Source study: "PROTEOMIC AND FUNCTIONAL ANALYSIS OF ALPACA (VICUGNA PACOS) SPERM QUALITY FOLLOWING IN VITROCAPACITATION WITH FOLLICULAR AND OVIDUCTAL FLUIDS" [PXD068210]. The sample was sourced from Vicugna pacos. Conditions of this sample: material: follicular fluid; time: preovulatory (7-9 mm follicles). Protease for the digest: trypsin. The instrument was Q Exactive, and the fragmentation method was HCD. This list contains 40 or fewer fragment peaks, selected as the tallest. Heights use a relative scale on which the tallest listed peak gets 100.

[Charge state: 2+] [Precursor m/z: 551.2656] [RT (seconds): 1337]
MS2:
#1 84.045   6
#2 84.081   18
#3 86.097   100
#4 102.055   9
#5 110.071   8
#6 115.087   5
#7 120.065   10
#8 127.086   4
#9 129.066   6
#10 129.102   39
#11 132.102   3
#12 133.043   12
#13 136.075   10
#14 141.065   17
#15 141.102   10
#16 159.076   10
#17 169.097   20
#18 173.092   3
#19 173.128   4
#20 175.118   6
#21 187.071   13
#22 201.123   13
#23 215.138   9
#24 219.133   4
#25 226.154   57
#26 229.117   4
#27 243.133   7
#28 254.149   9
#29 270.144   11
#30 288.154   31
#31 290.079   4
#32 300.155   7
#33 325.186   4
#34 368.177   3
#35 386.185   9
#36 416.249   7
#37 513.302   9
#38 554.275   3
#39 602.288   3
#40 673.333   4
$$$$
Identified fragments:
- 120.065: y1 +T
- 288.154: y3 +PA
- 416.249: y4 +K
- 513.302: y5 +P
- 673.333: y6 +C(cam)
- 187.071: b2 +AD
- 300.155: b3 +L
- 102.055: y1-H2O
- 173.092: y2-H2O
- 270.144: y3-H2O
- 159.076: a2
- 141.102: PA-CO internal
- 169.097: PA internal
- 201.123: DL-CO internal
- 215.138: LE-CO internal
- 226.154: PK internal
- 229.117: DL internal
- 243.133: LE internal
- 290.079: EC(cam) internal
- 386.185: C(cam)PK internal
- 84.045: imm(E-H2O)
- 84.081: imm(K-NH3)
- 86.097: imm(L/I)
- 133.043: imm(C(cam))
Likeliest peptide: ADLEC(cam)PKPAT
Assignment confidence: very strong, 99%
Calculated monoisotopic mass: 1100.5172 Da | Error: -0.5 ppm | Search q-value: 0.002 | Precursor neutral mass: 1100.517 Da | Specificity: one end was not made by the enzyme | Order taken from the database: A1-D2, P8-A9